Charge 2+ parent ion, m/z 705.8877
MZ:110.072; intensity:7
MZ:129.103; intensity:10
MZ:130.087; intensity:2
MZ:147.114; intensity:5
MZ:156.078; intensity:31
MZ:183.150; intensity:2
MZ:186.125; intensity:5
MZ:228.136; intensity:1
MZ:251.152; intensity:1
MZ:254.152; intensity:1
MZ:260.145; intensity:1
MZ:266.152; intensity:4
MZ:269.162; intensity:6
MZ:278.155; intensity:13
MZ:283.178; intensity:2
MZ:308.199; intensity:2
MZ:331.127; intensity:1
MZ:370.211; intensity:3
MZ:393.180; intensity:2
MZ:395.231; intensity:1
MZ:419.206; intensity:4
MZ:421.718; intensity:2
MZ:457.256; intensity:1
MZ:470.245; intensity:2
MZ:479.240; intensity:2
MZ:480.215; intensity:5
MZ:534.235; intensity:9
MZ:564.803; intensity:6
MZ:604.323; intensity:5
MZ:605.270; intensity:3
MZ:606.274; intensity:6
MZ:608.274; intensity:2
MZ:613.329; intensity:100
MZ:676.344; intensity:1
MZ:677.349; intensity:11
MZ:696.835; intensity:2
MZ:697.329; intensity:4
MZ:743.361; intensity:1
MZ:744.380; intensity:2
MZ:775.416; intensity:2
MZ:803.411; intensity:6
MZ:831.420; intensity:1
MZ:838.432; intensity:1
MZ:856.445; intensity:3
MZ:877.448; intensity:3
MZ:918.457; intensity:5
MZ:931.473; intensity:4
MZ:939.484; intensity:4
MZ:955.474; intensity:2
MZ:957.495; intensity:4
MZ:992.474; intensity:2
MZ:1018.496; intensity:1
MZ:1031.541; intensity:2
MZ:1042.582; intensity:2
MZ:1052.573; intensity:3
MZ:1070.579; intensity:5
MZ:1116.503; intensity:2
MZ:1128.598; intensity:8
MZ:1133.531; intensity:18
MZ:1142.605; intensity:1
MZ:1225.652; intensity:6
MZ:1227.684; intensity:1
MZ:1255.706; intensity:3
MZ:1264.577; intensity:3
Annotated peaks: y1 +H at 156.078, y2 +L at 269.162, y3 +T at 370.211, y8 at 831.420, y9 +S at 918.457, y10 +L at 1031.541, y11 +P at 1128.598, y11++ at 564.803, y12 +P at 1225.652, y12++ at 613.329, b2 +GK at 186.125, b3 +P at 283.178, b12 at 1142.605, b13 +L at 1255.706, y2-H2O at 251.152, y12-H2O++ at 604.323, b3-NH3 at 266.152, internal PPL at 308.199, internal PPLS at 395.231, imm. H at 110.072
Candidate: GKPPLSSSSSITLH, probability 99%
Mods: none
Error: +6.7 ppm
Matched intensity: 55%
Organism: Homo sapiens
Measured neutral mass: 1409.761 Da

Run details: organism=Homo sapiens. The fragments were produced by HCD.